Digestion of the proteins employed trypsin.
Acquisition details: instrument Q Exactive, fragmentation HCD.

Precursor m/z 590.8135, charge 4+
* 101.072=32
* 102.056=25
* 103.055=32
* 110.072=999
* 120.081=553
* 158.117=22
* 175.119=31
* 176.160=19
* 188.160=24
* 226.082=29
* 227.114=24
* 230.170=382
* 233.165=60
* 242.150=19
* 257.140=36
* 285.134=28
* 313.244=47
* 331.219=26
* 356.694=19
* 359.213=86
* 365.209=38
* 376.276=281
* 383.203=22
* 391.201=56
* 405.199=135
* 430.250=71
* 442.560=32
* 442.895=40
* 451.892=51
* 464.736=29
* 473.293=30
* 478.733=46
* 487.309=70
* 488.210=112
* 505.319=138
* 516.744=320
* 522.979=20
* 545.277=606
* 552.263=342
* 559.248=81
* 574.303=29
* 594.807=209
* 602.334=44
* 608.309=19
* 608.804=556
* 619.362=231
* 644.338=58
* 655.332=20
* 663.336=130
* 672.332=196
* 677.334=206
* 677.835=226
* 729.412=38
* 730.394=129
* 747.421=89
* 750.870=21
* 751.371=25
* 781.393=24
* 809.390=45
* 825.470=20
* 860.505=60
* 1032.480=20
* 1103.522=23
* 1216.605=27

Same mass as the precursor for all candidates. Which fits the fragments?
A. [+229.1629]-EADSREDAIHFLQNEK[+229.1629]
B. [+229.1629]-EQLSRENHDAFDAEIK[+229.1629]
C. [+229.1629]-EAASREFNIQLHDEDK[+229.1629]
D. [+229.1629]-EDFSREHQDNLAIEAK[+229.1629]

Final answer: A, [+229.1629]-EADSREDAIHFLQNEK[+229.1629]. Looking at matched b and y ions, we get 18 for A, 2 for B, 4 for C and 2 for D.

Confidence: 99%
Assignments:
- imm Q, 101.072
- imm E, 102.056
- imm H, 110.072
- imm F, 120.081
- whole tag, 230.170
- internal-LQ, 242.150
- internal-HF-CO, 257.140
- internal-HF, 285.134
- a1+, 331.219
- b1+, 359.213
- y4-H2O++, 365.209
- y1+, 376.276
- b2+, 430.250
- b10+++, 451.892
- y2-H2O+, 487.309
- internal-DSRE, 488.210
- y2+, 505.319
- b7++, 516.744
- b3+, 545.277
- b8++, 552.263
- y3-NH3+, 602.334
- b9++, 608.804
- y3+, 619.362
- y14+++, 644.338
- b10++, 677.334
- b10++ isotope, 677.835
- y4-H2O+, 729.412
- y4-NH3+, 730.394
- y4+, 747.421
- b11++, 750.870
- b11++ isotope, 751.371
- y5+, 860.505
- b7+, 1032.480
- b8+, 1103.522
- b9+, 1216.605